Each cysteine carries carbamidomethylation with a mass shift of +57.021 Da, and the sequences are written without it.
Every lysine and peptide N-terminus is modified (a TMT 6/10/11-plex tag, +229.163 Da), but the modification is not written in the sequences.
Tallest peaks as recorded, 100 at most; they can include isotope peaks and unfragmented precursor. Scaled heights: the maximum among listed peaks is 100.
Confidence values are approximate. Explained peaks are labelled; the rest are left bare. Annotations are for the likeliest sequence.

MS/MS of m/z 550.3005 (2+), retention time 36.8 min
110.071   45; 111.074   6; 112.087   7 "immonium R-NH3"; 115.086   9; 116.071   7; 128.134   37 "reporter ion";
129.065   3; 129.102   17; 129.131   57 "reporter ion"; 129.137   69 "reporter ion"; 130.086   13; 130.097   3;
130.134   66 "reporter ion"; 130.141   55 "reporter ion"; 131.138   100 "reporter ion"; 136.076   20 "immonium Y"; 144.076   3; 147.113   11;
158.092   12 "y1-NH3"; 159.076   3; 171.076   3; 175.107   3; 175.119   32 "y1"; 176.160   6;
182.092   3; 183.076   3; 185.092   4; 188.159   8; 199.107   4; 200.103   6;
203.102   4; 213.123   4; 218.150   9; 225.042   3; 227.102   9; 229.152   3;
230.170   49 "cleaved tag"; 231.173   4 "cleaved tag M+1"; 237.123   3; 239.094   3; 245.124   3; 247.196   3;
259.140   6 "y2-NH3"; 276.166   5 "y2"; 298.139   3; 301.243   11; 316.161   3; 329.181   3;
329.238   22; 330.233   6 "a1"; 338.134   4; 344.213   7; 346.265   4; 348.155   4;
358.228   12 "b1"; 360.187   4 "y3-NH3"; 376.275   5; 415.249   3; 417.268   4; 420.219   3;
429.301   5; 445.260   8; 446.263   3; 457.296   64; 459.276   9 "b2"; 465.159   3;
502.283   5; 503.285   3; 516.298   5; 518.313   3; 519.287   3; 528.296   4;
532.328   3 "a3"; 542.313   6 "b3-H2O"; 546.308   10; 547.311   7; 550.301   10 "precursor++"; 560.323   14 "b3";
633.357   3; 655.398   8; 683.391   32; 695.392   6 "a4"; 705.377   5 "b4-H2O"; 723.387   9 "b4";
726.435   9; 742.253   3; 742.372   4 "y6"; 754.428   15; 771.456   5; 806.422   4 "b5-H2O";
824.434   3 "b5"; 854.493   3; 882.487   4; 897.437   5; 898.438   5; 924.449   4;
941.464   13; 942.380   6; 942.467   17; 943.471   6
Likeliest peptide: QTTYTTR
Match confidence: almost certain, 99%
Modifications: only the fixed ones
Calculated mass: 1098.5872 Da
Precursor error: -0.7 ppm
Bonds covered: 6 of 6
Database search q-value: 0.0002
Species: Homo sapiens

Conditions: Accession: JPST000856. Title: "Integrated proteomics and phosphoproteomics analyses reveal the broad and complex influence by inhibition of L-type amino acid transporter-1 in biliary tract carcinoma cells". Sampled organism(s): Homo sapiens. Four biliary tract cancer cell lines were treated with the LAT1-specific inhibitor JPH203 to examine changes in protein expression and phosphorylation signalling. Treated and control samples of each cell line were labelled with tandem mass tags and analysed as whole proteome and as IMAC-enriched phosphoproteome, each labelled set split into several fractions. Conditions of this sample: strain: KKU-100; material: biliary tract cancer cells; extract: whole proteome. Proteolysis: trypsin. Acquisition instrument: Q Exactive.